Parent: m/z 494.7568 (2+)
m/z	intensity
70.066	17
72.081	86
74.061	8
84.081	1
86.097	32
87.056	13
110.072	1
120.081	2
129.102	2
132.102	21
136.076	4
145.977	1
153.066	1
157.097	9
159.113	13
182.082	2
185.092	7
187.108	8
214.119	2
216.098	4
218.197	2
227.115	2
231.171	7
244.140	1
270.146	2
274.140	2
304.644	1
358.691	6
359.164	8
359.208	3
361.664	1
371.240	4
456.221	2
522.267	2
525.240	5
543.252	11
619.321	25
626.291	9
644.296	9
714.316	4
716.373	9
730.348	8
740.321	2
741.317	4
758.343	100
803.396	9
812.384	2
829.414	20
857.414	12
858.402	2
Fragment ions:
- 132.10: y1
- 231.17: y2
- 244.14: b2
- 359.16: b3
- 456.22: b4
- 543.25: b5
- 644.30: b6
- 758.34: b7
- 857.41: b8
- 227.12: b2-NH3
- 525.24: b5-H2O
- 626.29: b6-H2O
- 741.32: b7-NH3
- 730.35: a7
- 829.41: a8
- 157.10: internal PS-CO
- 185.09: internal PS
- 214.12: internal NV
- 216.10: internal TN
- 70.07: P immonium
- 72.08: V immonium
- 74.06: T immonium
- 86.10: L/I immonium
- 87.06: N immonium
Match: SRDPSTNVI 99%
Theoretical neutral mass: 987.4985 Da
Mass error: +0.5 ppm
Cleavages seen: 7 of 8
From protein: Proton-coupled zinc antiporter SLC30A9, mitochondrial (SLC30A9, Q6PML9)
Residues: 385-393
Organism: Homo sapiens
Neutral mass: 987.499 Da
Residues whose order the peaks leave open: S1-R2

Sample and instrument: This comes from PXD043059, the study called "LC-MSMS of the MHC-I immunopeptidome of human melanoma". This sample is of Homo sapiens origin. Sample conditions: extract: MHC class I immunoprecipitated peptides. These peptides were analyzed without prior protease digestion. MS used: orbitrap.